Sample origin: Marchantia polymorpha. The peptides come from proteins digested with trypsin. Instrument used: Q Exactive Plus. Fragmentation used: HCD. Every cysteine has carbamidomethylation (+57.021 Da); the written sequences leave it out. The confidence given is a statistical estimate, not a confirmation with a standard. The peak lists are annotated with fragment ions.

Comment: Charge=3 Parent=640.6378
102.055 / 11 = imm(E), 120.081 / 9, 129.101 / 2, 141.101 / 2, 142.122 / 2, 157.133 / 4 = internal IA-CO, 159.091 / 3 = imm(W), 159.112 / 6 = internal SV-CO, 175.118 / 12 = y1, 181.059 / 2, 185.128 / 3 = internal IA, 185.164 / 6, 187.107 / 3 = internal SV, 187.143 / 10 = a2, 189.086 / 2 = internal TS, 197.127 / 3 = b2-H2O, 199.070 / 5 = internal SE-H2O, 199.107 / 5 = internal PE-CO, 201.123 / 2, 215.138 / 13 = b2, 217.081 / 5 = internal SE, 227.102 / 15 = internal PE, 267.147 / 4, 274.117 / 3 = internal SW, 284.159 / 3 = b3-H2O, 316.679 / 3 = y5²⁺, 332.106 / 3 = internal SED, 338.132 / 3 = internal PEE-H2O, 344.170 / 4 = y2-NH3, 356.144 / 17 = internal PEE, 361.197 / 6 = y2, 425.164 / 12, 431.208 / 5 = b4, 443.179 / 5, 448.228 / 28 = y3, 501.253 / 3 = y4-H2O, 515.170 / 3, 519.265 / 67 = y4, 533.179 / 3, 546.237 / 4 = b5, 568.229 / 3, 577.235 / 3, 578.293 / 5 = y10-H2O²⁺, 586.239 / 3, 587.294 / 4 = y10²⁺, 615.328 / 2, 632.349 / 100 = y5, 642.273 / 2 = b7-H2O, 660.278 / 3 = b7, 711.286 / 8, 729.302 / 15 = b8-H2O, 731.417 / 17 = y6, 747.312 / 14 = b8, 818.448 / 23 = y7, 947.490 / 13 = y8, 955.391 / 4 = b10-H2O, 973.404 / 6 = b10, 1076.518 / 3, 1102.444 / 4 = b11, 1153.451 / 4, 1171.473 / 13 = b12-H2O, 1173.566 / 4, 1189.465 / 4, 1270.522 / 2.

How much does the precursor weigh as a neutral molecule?
From (m/z − 1.00728) × 3 we get 1918.892 Da.

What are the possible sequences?
LTSEDGGSPEESVIASWR, probability 0.99

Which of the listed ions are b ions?
b2, b4, b5, b7, b8, b10 and b11.

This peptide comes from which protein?
Sec16 Sec23-binding domain-containing protein (AXG93_4259s1040, A0A176WS05), residues 104 to 121 (other genes whose proteins hold it: 1).